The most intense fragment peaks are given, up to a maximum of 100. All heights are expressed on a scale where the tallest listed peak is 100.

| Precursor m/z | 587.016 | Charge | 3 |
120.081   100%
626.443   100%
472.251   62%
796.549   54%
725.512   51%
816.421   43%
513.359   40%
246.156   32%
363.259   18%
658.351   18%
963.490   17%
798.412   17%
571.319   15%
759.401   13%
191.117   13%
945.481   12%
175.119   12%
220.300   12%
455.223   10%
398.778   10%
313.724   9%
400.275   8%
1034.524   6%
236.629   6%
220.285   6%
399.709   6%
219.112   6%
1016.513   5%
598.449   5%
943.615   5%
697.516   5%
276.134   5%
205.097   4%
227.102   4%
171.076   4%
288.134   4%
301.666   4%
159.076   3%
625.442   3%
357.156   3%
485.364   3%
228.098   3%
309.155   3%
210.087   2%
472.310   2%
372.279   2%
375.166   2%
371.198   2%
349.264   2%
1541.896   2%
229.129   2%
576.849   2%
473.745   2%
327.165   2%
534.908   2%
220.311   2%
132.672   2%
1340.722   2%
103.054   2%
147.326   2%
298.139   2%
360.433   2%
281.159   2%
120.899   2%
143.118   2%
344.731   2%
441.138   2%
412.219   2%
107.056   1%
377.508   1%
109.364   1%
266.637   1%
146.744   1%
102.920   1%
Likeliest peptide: [TMT6plex]-GILLVAFGTSVPEAR - secure
PTMs: a TMT 6/10/11-plex tag on the N-terminus
Elemental formula: C78[13C]4H136N19[15N]O22
Monoisotopic mass: 1758.0243 Da
Explained intensity: 85%
Bonds covered: 12 of 14
Observed mass: 1758.026 Da
Order not fixed by the main ion series: G1-I2, P12-E13
Ion assignments: 120.081 [Imm-F], 159.076 [internal-GT], 175.119 [y1], 191.117 [internal-AF-CO], 205.097 [internal-FG], 219.112 [internal-AF], 227.102 [internal-PE], 229.129 [y2-NH3], 236.629 [y4^2+], 246.156 [y2], 276.134 [internal-AFG], 298.139 [internal-PEA], 371.198 [y7-H2O^2+], 372.279 [a2], 399.709 [y8-H2O^2+], 400.275 [b2], 455.223 [y4-NH3], 472.251 [y4], 485.364 [a3], 513.359 [b3], 571.319 [y5], 598.449 [a4], 626.443 [b4], 658.351 [y6], 697.516 [a5], 725.512 [b5], 759.401 [y7], 796.549 [b6], 798.412 [y8-H2O], 816.421 [y8], 943.615 [b7], 945.481 [y9-H2O], 963.490 [y9], 1016.513 [y10-H2O], 1034.524 [y10]

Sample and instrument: Sampled organism(s): Oceanidesulfovibrio marinus. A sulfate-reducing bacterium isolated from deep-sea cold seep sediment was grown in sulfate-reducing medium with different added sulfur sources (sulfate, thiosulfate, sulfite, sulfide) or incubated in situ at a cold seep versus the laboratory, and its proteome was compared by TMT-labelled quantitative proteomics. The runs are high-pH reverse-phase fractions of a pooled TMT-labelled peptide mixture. Sample details: run type: fraction series; strain: CS1; material: cells. Enzymatic digestion was performed using trypsin. Fragment spectra were generated by HCD and measured on Q Exactive Plus.